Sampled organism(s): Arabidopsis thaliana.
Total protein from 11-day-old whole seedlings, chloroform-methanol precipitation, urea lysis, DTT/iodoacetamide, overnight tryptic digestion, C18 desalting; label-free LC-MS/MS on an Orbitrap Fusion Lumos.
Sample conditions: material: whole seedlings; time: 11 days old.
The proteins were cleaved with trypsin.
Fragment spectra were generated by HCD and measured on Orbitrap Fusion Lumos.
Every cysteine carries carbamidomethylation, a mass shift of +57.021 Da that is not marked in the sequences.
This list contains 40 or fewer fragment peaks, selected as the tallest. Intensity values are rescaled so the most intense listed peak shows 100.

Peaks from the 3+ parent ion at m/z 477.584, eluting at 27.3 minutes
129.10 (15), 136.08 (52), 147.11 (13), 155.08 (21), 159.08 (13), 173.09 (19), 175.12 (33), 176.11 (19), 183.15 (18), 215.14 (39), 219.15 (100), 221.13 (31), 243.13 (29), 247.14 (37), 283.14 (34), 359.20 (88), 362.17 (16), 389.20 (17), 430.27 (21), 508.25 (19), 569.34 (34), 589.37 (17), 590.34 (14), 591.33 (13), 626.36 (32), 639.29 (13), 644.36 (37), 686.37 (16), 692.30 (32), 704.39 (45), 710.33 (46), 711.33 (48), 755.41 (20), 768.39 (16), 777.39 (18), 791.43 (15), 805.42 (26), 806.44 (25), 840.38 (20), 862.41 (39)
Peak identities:
175.12 y1+ +R
359.20 y3+ +PS
569.34 y5+ +PI
626.36 y6+ +G
692.30 b6+
862.41 b8+ +LG
Top candidate: SFRDEGLGPIPSR
Assignment confidence: good
Modifications: none; Formula: C62H99N19O20; Backbone bonds with an ion: 5 of 12; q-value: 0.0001; Neutral mass: 1429.730 Da; Residues whose order the peaks leave open: S1-G6, P9-I10, P11-S12